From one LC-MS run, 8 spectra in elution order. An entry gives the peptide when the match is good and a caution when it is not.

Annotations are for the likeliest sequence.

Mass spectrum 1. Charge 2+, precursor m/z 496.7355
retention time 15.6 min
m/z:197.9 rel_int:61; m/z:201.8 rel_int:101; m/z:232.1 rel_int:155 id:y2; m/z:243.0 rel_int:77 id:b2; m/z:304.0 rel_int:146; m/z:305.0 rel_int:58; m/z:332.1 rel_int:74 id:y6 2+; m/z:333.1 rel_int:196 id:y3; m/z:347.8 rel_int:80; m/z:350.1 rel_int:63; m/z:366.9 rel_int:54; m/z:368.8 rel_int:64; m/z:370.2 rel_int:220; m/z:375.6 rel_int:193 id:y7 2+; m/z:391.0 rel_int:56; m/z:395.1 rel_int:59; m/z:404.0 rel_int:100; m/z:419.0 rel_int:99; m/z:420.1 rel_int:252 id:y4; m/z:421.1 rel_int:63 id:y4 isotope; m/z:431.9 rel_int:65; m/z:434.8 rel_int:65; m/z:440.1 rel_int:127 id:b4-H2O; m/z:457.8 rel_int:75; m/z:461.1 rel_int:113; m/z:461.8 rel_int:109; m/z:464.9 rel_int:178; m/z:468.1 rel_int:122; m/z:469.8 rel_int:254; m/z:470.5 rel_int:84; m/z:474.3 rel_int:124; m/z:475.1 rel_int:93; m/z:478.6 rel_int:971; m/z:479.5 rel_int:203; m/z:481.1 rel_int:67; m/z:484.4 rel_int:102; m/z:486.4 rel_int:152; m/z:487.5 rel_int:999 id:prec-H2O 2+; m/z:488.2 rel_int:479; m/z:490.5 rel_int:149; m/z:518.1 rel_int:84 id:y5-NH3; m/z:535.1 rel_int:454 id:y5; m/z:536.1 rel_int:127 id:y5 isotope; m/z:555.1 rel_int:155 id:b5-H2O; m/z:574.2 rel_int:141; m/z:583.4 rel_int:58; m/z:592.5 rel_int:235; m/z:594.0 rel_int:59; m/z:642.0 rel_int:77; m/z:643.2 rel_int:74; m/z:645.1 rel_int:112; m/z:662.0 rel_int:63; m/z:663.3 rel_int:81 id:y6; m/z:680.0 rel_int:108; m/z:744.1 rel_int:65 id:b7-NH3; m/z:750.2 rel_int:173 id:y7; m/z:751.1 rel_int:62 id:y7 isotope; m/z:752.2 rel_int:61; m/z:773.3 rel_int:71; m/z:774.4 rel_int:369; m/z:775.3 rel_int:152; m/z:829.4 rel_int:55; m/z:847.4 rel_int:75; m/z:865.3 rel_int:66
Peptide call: ELSQDSTGR
Assignment confidence: confident, 98%
Formula: C38H65N13O18; Neutral mass: 991.456 Da

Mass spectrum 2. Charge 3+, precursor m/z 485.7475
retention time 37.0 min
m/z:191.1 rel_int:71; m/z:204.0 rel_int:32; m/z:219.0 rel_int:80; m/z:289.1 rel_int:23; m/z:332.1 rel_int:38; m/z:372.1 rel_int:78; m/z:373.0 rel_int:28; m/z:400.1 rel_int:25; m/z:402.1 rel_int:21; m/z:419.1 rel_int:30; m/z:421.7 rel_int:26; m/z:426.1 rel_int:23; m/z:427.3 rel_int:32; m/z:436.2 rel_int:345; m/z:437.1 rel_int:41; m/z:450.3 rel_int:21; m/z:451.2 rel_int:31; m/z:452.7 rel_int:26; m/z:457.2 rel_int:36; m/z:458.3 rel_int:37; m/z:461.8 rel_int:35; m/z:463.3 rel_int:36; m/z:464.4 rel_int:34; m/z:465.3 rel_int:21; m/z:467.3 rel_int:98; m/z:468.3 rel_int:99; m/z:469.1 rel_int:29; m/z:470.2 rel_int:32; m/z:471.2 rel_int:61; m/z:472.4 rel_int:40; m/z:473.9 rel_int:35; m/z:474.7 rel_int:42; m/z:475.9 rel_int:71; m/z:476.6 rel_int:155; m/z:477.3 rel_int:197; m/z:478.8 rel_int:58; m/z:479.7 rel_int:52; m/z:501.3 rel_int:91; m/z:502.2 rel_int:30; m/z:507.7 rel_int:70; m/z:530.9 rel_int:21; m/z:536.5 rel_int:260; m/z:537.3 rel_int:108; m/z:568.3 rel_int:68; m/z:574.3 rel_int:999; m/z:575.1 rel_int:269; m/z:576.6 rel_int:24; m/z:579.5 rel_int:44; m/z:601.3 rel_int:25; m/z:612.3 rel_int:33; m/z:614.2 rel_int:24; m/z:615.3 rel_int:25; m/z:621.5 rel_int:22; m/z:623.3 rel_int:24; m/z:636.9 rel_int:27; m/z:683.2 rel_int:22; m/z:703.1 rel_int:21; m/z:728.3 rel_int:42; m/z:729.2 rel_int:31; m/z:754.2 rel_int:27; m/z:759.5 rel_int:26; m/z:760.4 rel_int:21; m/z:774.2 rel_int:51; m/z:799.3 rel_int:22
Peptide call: unknown
Neutral mass: 1454.221 Da

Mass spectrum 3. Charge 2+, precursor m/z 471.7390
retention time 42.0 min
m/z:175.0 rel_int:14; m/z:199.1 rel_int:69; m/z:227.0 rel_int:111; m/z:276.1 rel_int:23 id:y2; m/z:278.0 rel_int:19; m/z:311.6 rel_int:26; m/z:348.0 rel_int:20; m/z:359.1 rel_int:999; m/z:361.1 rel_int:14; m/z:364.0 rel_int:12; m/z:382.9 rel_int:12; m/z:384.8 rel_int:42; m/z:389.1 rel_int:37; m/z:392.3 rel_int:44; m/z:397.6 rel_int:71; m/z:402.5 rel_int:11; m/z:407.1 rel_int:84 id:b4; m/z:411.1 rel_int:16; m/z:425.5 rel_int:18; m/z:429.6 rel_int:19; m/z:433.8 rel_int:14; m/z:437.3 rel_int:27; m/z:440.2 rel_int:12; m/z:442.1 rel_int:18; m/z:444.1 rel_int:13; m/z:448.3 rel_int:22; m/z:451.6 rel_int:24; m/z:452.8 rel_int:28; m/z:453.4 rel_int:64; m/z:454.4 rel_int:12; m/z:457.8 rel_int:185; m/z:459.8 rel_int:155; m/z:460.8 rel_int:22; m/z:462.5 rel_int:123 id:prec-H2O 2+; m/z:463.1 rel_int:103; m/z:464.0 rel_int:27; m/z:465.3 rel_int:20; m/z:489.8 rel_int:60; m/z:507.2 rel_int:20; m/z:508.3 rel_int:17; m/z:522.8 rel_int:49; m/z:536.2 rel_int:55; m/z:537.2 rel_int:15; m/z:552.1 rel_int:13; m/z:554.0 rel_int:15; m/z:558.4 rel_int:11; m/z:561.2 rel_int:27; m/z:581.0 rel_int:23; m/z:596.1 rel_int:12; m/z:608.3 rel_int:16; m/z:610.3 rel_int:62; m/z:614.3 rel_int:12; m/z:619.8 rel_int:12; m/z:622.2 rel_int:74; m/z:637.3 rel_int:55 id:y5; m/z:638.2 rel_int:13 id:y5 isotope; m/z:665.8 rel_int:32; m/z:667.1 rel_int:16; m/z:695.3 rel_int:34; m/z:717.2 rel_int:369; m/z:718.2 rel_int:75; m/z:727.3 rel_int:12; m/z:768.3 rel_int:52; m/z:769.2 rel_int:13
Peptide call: SSMTFLTR
Assignment confidence: probable, 85%
Formula: C40H67N11O13S; Neutral mass: 941.463 Da

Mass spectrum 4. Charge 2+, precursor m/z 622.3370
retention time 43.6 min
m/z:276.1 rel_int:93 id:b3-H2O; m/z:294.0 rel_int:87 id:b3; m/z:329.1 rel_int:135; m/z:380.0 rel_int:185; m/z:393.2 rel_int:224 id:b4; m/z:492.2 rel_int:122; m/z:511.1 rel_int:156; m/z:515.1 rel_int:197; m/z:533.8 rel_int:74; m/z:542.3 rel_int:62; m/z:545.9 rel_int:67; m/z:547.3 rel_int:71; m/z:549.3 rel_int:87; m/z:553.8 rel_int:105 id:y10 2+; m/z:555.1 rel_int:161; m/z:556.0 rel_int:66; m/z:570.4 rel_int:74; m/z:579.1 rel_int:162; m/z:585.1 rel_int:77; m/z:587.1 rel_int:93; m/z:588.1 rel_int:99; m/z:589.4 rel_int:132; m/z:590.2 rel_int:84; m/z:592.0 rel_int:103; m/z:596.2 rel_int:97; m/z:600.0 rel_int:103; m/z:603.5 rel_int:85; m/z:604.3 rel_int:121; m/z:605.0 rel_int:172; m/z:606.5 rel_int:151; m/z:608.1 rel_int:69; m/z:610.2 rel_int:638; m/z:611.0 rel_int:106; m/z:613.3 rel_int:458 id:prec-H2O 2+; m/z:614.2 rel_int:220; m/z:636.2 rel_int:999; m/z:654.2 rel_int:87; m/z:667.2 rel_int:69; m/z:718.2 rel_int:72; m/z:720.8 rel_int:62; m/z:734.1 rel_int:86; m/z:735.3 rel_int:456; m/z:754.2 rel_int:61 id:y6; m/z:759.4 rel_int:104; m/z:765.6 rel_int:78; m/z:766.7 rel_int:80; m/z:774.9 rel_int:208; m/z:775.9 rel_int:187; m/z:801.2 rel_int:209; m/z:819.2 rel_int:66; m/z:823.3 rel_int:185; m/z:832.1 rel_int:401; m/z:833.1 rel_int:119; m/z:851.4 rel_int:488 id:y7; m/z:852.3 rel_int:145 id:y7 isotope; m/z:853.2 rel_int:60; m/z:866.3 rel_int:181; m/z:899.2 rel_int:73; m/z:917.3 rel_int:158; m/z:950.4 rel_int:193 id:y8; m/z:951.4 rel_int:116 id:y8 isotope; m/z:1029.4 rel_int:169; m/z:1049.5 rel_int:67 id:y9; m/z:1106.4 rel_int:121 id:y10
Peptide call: HGVVPLATYMR
Assignment confidence: probable, 95%
Formula: C56H90N16O14S; Neutral mass: 1242.659 Da

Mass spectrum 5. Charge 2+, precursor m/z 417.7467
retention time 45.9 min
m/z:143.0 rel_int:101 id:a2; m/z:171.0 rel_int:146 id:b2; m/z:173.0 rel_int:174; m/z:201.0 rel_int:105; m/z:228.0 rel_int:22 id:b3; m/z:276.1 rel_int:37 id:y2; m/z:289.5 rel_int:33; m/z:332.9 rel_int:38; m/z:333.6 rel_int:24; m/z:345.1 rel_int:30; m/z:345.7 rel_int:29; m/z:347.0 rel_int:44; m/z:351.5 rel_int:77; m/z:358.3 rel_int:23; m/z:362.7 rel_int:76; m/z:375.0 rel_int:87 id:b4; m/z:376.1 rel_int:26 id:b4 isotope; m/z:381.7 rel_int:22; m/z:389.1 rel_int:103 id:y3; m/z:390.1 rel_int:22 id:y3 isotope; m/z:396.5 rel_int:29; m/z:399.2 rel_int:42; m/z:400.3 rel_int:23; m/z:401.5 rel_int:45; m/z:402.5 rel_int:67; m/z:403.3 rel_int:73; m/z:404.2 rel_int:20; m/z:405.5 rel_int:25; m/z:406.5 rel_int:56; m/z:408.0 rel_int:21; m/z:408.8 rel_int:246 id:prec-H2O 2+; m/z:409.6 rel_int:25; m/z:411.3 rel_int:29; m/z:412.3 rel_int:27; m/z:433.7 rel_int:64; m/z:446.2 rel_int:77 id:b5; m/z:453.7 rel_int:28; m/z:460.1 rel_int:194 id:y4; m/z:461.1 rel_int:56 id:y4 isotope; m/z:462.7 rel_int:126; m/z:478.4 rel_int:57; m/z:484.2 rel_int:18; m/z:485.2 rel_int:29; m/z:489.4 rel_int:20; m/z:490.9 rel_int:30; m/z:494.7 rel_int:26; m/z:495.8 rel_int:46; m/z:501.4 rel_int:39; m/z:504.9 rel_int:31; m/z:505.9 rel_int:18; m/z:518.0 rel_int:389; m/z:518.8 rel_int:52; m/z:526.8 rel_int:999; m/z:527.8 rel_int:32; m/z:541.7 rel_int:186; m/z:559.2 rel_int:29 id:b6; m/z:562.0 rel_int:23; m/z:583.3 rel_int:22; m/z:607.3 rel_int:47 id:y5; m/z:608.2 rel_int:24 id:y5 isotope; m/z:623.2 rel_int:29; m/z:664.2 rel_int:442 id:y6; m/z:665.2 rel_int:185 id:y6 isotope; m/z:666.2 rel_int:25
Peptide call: GIGFAITR
Assignment confidence: likely, 65%
Neutral mass: 833.479 Da

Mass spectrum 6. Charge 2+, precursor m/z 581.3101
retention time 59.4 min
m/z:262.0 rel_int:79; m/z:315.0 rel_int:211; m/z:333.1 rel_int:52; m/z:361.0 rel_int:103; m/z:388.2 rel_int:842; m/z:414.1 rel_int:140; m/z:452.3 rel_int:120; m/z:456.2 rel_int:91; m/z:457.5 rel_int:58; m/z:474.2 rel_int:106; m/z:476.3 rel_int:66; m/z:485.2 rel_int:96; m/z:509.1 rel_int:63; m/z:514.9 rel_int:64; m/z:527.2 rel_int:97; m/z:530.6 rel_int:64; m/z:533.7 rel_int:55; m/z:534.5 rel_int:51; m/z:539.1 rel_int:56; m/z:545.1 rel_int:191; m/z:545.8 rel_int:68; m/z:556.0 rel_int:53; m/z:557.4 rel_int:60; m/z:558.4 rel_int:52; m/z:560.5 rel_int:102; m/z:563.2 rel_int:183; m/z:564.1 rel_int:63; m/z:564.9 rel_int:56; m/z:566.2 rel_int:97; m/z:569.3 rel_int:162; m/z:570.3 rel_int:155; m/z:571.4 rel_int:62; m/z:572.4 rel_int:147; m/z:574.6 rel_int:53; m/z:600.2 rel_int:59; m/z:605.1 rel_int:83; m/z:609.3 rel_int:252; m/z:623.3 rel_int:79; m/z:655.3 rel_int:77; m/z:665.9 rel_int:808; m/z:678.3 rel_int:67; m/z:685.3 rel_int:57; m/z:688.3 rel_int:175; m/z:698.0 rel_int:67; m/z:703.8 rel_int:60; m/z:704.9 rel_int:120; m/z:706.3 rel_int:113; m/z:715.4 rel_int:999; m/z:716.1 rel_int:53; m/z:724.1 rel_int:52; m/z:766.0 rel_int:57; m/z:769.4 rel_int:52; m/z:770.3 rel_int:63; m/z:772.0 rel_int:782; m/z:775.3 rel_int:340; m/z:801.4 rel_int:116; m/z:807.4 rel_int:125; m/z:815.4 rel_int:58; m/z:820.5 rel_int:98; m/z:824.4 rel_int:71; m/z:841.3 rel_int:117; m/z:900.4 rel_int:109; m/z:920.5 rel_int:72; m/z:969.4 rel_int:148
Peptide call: unknown
Neutral mass: 1160.606 Da

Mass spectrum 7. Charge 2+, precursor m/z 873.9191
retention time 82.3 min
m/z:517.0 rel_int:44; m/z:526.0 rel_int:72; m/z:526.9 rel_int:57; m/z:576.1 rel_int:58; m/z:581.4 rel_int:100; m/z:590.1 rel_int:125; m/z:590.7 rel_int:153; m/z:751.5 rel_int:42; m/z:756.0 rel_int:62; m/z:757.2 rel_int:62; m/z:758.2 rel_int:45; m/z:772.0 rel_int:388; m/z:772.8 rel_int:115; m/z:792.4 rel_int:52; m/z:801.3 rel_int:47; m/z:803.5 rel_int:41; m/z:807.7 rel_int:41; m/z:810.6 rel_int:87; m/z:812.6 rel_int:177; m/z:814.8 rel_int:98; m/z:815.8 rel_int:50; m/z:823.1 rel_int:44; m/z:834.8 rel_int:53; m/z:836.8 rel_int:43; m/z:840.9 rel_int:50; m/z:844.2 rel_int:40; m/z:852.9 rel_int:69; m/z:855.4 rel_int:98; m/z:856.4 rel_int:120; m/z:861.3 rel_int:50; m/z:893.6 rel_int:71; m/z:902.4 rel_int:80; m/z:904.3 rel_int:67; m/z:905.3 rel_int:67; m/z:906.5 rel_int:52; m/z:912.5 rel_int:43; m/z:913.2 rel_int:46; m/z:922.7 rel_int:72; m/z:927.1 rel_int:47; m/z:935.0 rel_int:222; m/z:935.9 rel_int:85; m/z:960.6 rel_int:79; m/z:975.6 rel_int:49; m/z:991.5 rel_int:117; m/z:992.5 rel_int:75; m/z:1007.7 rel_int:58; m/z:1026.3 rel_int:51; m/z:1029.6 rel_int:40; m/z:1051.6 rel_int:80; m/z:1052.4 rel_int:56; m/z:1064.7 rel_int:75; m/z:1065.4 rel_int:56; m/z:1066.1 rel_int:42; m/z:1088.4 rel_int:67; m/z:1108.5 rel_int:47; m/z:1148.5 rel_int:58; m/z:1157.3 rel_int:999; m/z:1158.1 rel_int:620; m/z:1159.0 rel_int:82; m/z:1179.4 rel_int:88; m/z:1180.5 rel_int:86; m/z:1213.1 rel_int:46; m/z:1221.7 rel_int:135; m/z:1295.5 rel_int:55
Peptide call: unidentified
Neutral mass: 1745.824 Da

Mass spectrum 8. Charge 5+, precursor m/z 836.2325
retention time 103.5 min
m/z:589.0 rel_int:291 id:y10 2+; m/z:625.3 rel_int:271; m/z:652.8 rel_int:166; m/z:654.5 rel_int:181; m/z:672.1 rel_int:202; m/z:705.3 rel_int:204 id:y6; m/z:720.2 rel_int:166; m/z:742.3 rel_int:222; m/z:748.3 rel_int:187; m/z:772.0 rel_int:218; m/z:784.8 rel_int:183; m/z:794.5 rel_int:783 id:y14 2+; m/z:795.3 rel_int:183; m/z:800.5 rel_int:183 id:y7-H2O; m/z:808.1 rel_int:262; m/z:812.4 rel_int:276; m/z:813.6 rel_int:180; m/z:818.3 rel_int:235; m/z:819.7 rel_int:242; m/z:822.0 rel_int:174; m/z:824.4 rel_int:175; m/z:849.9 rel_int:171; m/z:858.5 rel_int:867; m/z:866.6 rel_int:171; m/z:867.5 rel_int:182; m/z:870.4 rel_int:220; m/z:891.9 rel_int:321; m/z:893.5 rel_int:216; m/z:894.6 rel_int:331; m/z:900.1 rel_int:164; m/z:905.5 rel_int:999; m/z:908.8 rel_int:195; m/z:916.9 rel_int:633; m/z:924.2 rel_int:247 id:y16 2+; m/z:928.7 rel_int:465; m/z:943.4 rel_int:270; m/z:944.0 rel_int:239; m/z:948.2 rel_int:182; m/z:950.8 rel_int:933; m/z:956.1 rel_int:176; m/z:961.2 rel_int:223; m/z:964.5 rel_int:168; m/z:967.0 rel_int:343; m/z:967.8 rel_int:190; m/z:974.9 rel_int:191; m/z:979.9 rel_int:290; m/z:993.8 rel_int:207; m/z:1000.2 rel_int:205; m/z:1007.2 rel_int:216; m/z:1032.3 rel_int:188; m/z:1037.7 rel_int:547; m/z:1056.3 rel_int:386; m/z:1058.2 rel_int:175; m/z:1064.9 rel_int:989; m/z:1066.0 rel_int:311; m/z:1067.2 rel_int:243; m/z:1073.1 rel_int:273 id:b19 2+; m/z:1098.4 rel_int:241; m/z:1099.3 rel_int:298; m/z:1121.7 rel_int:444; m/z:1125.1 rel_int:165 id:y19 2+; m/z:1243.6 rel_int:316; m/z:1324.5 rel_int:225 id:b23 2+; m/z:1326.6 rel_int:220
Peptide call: MLLADQGQSWKEEVVTIDTWMQGLLKPTC[Carbamidomethyl]LYGQLPK
Assignment confidence: probable, 90%
Formula: C188H298N46O55S3; Neutral mass: 4176.126 Da

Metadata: The protein sample was treated with trypsin for digestion. Acquired with CID fragmentation. Fragment tolerance: 0.5 m/z.